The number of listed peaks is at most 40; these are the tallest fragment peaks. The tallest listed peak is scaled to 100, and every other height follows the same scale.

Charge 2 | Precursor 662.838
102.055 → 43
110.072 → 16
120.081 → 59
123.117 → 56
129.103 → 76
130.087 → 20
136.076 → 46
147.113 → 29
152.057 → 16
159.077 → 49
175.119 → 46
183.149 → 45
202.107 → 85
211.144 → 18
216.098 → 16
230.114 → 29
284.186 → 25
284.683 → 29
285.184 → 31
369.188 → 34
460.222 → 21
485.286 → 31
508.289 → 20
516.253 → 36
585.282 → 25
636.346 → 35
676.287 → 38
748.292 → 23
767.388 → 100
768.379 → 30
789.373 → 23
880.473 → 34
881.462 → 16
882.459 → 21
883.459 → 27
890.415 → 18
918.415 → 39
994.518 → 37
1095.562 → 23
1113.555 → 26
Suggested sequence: TGATNIMQSFVR
Match confidence: confident, 99%
Modifications: none
Formula: C56H93N17O18S
Calculated monoisotopic mass: 1323.6605 Da
Intensity explained: 33%
Backbone bonds with an ion: 8 of 11
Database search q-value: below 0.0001
Protein match: L-type lectin-like domain-containing protein (Esi_0025_0050, D7FTE2)
Location: 68-79
Protein's organism: Ectocarpus siliculosus
Residues the ladder does not order: T1-G2, S9-V11
Ions assigned:
102.055 → 43 "?"
110.072 → 16 "?"
120.081 → 59 "imm F"
123.117 → 56 "?"
129.103 → 76 "?"
130.087 → 20 "?"
136.076 → 46 "?"
147.113 → 29 "?"
152.057 → 16 "?"
159.077 → 49 "b(2)"
175.119 → 46 "y(1)"
183.149 → 45 "?"
202.107 → 85 "?"
211.144 → 18 "?"
216.098 → 16 "?"
230.114 → 29 "b(3)"
284.186 → 25 "?"
284.683 → 29 "?"
285.184 → 31 "?"
369.188 → 34 "?"
460.222 → 21 "internal TNIM"
485.286 → 31 "?"
508.289 → 20 "y(4)"
516.253 → 36 "?"
585.282 → 25 "?"
636.346 → 35 "y(5)"
676.287 → 38 "?"
748.292 → 23 "?"
767.388 → 100 "y(6)"
768.379 → 30 "?"
789.373 → 23 "?"
880.473 → 34 "y(7)"
881.462 → 16 "?"
882.459 → 21 "?"
883.459 → 27 "?"
890.415 → 18 "?"
918.415 → 39 "?"
994.518 → 37 "y(8)"
1095.562 → 23 "y(9)"
1113.555 → 26 "?"

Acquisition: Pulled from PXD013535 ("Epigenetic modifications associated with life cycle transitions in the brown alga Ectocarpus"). This sample is of Ectocarpus siliculosus origin. The sample: strain: Ec32; material: histones from isolated nuclei; extract: acid-extracted histones, SDS-PAGE gel band, protease digest. Peptides were produced with trypsin as the protease. Mass spectrometer Q Exactive HF-X, fragmentation HCD.